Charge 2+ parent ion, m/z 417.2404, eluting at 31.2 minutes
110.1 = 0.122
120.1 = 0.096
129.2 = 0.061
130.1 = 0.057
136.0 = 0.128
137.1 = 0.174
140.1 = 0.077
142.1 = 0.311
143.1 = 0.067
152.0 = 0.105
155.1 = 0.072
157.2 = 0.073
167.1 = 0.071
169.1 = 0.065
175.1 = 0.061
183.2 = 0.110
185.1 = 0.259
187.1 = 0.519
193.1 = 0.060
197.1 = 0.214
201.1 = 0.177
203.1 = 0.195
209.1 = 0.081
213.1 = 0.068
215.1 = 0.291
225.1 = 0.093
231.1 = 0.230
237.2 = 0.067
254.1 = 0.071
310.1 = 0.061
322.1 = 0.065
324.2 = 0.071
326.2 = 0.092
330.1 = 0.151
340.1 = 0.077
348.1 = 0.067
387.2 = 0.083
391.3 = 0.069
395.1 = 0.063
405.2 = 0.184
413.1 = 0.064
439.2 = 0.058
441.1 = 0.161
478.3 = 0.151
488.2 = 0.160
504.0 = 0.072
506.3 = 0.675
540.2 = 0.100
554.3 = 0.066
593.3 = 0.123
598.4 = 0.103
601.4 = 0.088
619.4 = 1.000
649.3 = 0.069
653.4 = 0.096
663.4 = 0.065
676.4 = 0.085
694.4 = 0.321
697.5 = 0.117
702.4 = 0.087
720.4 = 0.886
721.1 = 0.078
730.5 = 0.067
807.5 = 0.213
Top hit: ITITGYR(+10), 0.99
Chemical formula: C31[13C]6H62N6[15N]4O11
Monoisotopic mass: 832.4682 Da
Mass error: -2.4 ppm
Bond coverage: 6 of 6
Measured neutral mass: 832.466 Da
Stretches of unproven order: none
Assigned peaks: 619.4 is y5, 720.4 is y6, 506.3 is y4, 187.1 is a2, 215.1 is b2, 185.1 is y1, 197.1 is b2-H2O, 405.2 is y3, 488.2 is y4-H2O, 330.1 is y2-H2O, 136.0 is imm Y, 601.4 is y5-H2O, 387.2 is y3-H2O, 167.1 is y1-H2O, 649.3 is b6, 348.1 is y2

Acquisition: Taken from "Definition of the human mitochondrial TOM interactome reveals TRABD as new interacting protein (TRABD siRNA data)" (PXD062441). Sample origin: Homo sapiens. Recorded for this sample: strain: HEK293 Flp-In T-REx; material: whole cell lysate; medium: SILAC DMEM high glucose with 10% dialyzed FBS; time: 72 h after siRNA transfection; silac mix: TRABD siRNA versus non-targeting siRNA. The peptides come from proteins digested with trypsin. Instrument = Orbitrap Ascend; fragmentation = HCD. Fragment masses are of low resolution, good to about 0.5 m/z.